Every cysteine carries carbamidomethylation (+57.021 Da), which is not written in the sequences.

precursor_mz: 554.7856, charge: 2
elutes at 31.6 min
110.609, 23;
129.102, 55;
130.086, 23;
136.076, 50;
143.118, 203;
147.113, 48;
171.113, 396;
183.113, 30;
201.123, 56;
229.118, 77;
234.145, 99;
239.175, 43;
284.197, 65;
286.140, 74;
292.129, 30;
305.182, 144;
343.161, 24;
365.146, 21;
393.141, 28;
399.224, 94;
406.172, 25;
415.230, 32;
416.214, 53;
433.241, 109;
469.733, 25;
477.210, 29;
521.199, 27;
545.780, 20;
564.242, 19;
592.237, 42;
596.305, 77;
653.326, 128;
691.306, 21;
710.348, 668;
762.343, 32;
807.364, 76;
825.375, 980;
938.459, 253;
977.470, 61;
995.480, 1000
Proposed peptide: IGLDGGYQASK
How sure: near certain, 99%
Molecular formula: C48H77N13O17
Calculated mass: 1107.5560 Da
Precursor mass error: +0.5 ppm
Matched intensity: 95%
Bond coverage: 10 of 10
From protein: Outer membrane porin (SMUL_0627, A0AA86ALN7)
Organism: Sulfurospirillum multivorans
Measured neutral mass: 1107.557 Da
Peak assignments:
* 129.102 = y1-H2O
* 130.086 = y1-NH3
* 136.076 = imm(Y)
* 143.118 = a2
* 147.113 = y1
* 171.113 = b2
* 201.123 = int. LD-CO
* 229.118 = int. LD
* 234.145 = y2
* 284.197 = b3
* 286.140 = int. GLD
* 292.129 = int. YQ
* 305.182 = y3
* 343.161 = int. GLDG
* 393.141 = int. DGGY
* 399.224 = b4
* 406.172 = int. GGYQ
* 415.230 = y4-H2O
* 416.214 = y4-NH3
* 433.241 = y4
* 469.733 = y9 2+
* 545.780 = prec-H2O 2+
* 596.305 = y5
* 653.326 = y6
* 710.348 = y7
* 807.364 = y8-H2O
* 825.375 = y8
* 938.459 = y9
* 977.470 = y10-H2O
* 995.480 = y10

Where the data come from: Organisms in this study: Sulfurospirillum multivorans and Sulfurospirillum cavolei NBRC 109482. Sample details: material: cells; extract: crude extract, short SDS gel cleanup. Proteolysis: trypsin. Recorded with HCD fragmentation (instrument: Orbitrap Fusion).